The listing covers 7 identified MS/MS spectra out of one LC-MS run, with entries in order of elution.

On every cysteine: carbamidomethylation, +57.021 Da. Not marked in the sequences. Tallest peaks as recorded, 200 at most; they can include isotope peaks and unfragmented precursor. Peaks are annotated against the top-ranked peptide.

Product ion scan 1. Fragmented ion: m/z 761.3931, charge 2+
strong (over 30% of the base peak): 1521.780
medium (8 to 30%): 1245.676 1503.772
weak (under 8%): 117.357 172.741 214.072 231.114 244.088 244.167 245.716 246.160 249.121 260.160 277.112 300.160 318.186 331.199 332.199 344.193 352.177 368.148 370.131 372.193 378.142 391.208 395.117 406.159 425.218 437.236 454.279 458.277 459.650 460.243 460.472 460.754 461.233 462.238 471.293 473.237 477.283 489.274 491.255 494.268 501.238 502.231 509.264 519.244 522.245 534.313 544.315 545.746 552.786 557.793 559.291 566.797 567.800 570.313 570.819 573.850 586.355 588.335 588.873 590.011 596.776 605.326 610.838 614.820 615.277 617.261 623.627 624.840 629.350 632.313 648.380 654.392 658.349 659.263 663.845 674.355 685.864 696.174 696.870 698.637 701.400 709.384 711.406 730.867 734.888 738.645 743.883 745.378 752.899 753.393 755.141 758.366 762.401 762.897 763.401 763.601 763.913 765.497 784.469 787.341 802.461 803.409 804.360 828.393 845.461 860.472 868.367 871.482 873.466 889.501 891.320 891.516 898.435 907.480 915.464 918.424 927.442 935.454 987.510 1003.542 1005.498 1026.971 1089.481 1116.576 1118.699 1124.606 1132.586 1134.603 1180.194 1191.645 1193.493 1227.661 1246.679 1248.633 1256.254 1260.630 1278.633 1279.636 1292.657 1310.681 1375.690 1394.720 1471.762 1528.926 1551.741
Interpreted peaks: 244.167 y_2+ | 249.121 a_2+ | 331.199 y_3+ | 332.199 y_3+ 13C | 372.193 b_3-H2O+ | 460.243 y_4+ | 501.238 b_4-H2O+ | 519.244 b_4+ | 557.793 y_10-H2O++ | 566.797 y_10++ | 588.335 y_5+ | 614.820 y_11-NH3++ | 615.277 b_5-H2O+ | 696.870 y_12++ | 784.469 y_7-H2O+ | 802.461 y_7+ | 871.482 y_8-H2O+ | 889.501 y_8+ | 1003.542 y_9+ | 1132.586 y_10+ | 1227.661 y_11-H2O+ | 1245.676 y_11+ | 1246.679 y_11+ 13C | 1260.630 b_11-H2O+ | 1278.633 b_11+ | 1279.636 b_11+ 13C | 1375.690 b_12+ | 1521.780 precursor+
Proposed peptide: EFIENSTLKESPK [0.99]
Formula: C67H108N16O24
Error: -0.4 ppm
Matched intensity: 65%
Residues the ladder does not order: T7-L8

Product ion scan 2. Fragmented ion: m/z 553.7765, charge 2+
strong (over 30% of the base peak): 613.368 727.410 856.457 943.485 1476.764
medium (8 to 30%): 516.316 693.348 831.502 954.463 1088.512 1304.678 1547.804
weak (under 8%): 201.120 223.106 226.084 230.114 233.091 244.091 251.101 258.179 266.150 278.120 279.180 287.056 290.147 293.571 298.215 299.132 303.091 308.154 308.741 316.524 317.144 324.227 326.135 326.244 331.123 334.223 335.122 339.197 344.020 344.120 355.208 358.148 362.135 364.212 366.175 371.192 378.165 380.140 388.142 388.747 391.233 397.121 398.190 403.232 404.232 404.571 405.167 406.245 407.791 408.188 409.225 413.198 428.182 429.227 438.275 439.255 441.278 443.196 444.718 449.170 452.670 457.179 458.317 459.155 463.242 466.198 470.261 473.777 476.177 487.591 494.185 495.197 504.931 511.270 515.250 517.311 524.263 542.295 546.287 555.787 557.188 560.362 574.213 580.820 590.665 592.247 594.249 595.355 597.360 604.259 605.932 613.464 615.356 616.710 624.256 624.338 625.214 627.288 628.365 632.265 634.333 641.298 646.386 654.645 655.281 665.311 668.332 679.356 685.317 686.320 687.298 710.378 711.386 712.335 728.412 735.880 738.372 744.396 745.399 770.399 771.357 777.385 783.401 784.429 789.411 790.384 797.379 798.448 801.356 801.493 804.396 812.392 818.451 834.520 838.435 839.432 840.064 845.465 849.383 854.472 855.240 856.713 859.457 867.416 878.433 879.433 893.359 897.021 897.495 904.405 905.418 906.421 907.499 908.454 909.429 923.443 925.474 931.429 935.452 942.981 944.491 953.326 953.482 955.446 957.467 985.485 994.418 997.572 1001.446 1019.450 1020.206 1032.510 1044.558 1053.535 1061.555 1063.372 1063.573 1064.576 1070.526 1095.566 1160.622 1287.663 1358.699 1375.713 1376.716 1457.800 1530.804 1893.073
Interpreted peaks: 223.106 a_2+ | 226.084 int. EN-H2O | 233.091 b_2-H2O+ | 244.091 int. EN | 251.101 b_2+ | 290.147 y_2+ | 324.227 int. PII | 331.123 int. SEN | 355.208 y_6-H2O++ | 362.135 b_3-H2O+ | 364.212 y_6++ | 380.140 b_3+ | 403.232 y_3+ | 404.232 y_3+ 13C | 438.275 int. NPII | 439.255 int. PIID | 463.242 y_8-H2O++ | 476.177 b_4-H2O+ | 494.185 b_4+ | 516.316 y_4+ | 574.213 b_5-NH3+ | 595.355 y_5-H2O+ | 613.368 y_5+ | 687.298 b_6-NH3+ | 710.378 y_6-NH3+ | 711.386 y_6-NH3+ 13C | 727.410 y_6+ | 728.412 y_6+ 13C | 838.435 y_7-H2O+ | 839.432 y_7-H2O+ 13C | 856.457 y_7+ | 925.474 y_8-H2O+ | 943.485 y_8+ | 944.491 y_8+ 13C
Proposed peptide: YSENPIIDR [0.99]
Formula: C48H75N13O17
Error: -1.8 ppm
Matched intensity: 48%
Residues the ladder does not order: D8-R9
Likely interfering peptide: IATAGSVDDGKSTLIGR, 3+, precursor 554.30. Ions: 646.386 y_6+ | 831.502 y_8+ | 1061.555 y_10+ | 1160.622 y_11+ | 1304.678 y_13+ | 1375.713 y_14+ | 1476.764 y_15+ | 1547.804 y_16+

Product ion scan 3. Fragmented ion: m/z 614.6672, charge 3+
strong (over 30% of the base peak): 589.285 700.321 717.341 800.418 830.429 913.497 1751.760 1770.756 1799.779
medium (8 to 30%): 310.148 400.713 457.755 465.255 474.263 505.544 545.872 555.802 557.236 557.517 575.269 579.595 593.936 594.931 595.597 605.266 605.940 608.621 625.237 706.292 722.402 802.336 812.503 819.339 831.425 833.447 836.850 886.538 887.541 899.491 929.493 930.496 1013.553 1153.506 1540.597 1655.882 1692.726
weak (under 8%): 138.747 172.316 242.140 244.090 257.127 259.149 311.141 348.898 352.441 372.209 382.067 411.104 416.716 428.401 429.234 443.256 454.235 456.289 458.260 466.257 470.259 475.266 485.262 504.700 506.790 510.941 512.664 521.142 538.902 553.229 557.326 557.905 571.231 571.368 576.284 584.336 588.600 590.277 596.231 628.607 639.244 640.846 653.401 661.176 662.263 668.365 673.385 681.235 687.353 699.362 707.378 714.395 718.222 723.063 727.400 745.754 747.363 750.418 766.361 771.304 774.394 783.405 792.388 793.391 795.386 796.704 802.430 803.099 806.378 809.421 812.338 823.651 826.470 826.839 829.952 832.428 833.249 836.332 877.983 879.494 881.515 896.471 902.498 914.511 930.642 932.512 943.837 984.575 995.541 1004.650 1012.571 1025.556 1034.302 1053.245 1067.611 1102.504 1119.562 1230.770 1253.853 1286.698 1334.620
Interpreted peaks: 400.713 b_7++ | 429.234 b_4+ | 465.255 y_8++ | 474.263 y_4+ | 475.266 y_4+ 13C | 506.790 b_9++ | 557.326 b_5+ | 589.285 y_5+ | 700.321 y_6-NH3+ | 707.378 y_12++ | 717.341 y_6+ | 783.405 b_7-NH3+ | 800.418 b_7+ | 830.429 y_7+ | 831.425 y_7+ 13C | 832.428 y_7+ 13C2 | 877.983 y_15++ | 896.471 b_8-NH3+ | 913.497 b_8+ | 929.493 y_8+ | 930.496 y_8+ 13C | 984.575 a_9+ | 995.541 b_9-NH3+ | 1012.571 b_9+ | 1025.556 y_9-NH3+ | 1655.882 y_14+
Proposed peptide: SVEIKNEIVIQDPTEK [0.99]
Formula: C80H136N20O29
Error: +0.8 ppm
Matched intensity: 37%
Residues the ladder does not order: E3-I4, N6-E7, P13-K16

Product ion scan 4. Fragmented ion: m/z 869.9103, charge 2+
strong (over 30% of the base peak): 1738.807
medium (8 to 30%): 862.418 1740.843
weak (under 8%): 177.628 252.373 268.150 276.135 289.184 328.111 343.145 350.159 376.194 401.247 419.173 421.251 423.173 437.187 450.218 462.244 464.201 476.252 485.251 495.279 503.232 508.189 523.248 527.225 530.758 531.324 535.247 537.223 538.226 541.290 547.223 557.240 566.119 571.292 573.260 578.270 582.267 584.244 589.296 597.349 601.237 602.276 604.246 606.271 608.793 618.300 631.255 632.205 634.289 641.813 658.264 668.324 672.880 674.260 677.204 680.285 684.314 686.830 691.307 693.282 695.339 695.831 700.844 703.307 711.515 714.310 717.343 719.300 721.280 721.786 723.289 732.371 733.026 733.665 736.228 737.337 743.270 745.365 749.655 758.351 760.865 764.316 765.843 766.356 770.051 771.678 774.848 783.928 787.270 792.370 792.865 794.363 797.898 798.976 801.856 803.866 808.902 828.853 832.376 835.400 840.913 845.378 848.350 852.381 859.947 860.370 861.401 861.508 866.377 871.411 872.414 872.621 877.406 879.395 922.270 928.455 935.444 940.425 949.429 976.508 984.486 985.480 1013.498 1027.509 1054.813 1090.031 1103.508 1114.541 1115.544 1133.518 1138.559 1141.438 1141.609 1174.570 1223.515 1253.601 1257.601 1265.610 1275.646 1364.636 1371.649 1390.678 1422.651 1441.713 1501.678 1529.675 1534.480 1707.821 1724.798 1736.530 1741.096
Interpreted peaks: 350.159 b_3+ | 376.194 y_3+ | 464.201 b_4+ | 571.292 y_5-H2O+ | 589.296 y_5+ | 686.830 y_11-NH3++ | 695.339 y_11++ | 758.351 y_6-NH3+ | 764.316 b_6+ | 845.378 y_7-NH3+ | 860.370 b_7-NH3+ | 861.401 precursor-NH3++ | 862.418 y_7+ | 877.406 b_7+ | 1138.559 y_9+ | 1257.601 y_10-H2O+ | 1371.649 y_11-H2O+ | 1738.807 precursor+
Proposed peptide: FMANHYLSWNVSNR [0.90]
Formula: C78H111N23O21S
Error: +0.9 ppm
Matched intensity: 50%
Residues the ladder does not order: F1-A3, S8-W9, N10-V11, S12-R14

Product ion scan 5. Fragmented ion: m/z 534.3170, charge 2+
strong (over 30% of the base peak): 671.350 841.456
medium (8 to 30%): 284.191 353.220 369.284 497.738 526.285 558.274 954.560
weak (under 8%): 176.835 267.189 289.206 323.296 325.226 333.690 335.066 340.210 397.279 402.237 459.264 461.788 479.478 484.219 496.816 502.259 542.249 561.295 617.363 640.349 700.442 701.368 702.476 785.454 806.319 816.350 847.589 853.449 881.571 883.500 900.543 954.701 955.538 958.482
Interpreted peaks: 369.284 a_4+ | 397.279 b_4+ | 484.219 y_3-NH3+ | 558.274 y_4+ | 671.350 y_5+ | 841.456 y_7+
Proposed peptide: LLGIIGYYR [0.90]
Formula: C52H82N12O12
Error: +1.8 ppm
Matched intensity: 56%
Residues the ladder does not order: G3-I4, G6-R9

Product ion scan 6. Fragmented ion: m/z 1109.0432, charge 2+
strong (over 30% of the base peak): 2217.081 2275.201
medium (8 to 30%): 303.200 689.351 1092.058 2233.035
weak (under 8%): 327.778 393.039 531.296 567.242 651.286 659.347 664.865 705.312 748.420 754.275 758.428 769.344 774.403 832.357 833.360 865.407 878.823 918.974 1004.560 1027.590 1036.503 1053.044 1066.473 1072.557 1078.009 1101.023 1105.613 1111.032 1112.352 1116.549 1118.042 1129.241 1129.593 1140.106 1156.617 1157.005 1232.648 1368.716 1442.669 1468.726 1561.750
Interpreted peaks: 303.200 y_3+ | 531.296 y_5+ | 659.347 y_7+ | 758.428 y_8+ | 918.974 y_18-NH3++ | 1004.560 y_10+ | 1105.613 y_11+ | 1442.669 b_13-NH3+
Proposed peptide: FSEANTTVFDTFVVGANNGVK [0.90]
Formula: C99H149N25O33
Error: -1.4 ppm
Matched intensity: 12%
Residues the ladder does not order: F1-D10, F12-V13, G15-A16, G19-K21

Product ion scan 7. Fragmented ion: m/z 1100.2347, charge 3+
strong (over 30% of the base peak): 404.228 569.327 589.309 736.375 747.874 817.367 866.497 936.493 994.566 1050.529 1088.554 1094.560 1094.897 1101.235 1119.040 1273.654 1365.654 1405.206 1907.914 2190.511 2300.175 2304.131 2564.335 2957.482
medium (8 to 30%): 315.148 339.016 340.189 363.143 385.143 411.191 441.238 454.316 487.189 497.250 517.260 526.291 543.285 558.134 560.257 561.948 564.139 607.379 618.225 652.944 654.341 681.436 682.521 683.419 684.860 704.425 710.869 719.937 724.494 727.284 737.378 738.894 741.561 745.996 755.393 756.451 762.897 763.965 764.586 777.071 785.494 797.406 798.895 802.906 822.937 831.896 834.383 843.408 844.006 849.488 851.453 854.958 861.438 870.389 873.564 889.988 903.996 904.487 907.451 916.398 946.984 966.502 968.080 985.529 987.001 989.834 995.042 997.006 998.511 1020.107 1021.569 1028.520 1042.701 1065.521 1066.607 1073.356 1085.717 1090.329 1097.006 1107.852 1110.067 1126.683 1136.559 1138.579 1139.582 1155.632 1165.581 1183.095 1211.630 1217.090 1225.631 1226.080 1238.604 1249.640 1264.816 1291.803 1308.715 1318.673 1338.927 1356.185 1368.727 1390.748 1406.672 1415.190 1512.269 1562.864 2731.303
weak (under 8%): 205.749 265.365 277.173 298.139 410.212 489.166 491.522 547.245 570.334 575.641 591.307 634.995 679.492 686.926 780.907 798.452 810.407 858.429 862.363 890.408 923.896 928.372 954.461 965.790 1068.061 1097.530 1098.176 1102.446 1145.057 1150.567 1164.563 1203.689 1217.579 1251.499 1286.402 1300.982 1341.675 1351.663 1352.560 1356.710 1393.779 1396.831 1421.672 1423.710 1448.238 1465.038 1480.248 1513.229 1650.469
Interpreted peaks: 340.189 int. PIE | 404.228 y_3+ | 441.238 int. TPIE | 517.260 y_9-NH3++ | 526.291 int. PIEVS | 569.327 b_5+ | 570.334 b_5+ 13C | 589.309 y_5+ | 736.375 y_6+ | 737.378 y_6+ 13C | 849.488 b_8-NH3+ | 861.438 y_15++ | 866.497 b_8+ | 936.493 y_8+ | 966.502 y_17++ | 994.566 b_9+ | 1050.529 y_9+ | 1065.521 y_19-NH3++ | 1094.560 precursor-NH3+++ | 1094.897 precursor-NH3+++ 13C | 1164.563 y_10+ | 1217.090 y_22++ | 1249.640 b_12-NH3+ | 1273.654 y_23++ | 1356.710 y_25-H2O++
Proposed peptide: VQILDPSLQASNTPIEVSLENNSIFGQQTR [0.90]
Formula: C142H232N40O50
Error: -0.6 ppm
Matched intensity: 29%
Residues the ladder does not order: V1-D5, P6-S7, A10-T13, P14-I15, E16-E20, S23-I24, G26-Q27, Q28-R30

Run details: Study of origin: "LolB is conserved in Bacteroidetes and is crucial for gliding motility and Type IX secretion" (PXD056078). Organism: Flavobacterium johnsoniae. Protease for the digest: trypsin. Which instrument? timsTOF Pro.